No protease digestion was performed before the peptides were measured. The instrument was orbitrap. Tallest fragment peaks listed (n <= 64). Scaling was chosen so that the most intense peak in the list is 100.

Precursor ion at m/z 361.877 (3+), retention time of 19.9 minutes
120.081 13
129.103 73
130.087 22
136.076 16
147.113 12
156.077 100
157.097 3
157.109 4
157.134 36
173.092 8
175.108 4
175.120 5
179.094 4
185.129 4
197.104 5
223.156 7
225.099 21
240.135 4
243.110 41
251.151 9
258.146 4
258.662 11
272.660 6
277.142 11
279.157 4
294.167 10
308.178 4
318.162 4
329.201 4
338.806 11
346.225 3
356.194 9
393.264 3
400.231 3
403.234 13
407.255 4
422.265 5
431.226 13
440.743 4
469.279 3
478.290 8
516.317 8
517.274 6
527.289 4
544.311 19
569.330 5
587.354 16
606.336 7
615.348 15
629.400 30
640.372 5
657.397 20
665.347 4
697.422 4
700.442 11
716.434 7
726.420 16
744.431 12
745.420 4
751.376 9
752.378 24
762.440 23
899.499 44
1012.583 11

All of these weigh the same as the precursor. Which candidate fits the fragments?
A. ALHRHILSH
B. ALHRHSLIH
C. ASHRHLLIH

The answer is A.

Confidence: almost certain
Marked peaks: 156.077 y1 | 157.134 a2 | 185.129 b2 | 223.156 int. LH-CO | 225.099 y2-H2O | 243.110 y2 | 251.151 int. LH | 294.167 int. HR | 308.178 b5++ | 356.194 y3 | 407.255 int. LHR | 431.226 int. HRH | 469.279 y4 | 478.290 b4 | 544.311 int. LHRH | 587.354 a5 | 606.336 y5 | 615.348 b5 | 744.431 y6-H2O | 745.420 y6-NH3 | 762.440 y6 | 899.499 y7 | 1012.583 y8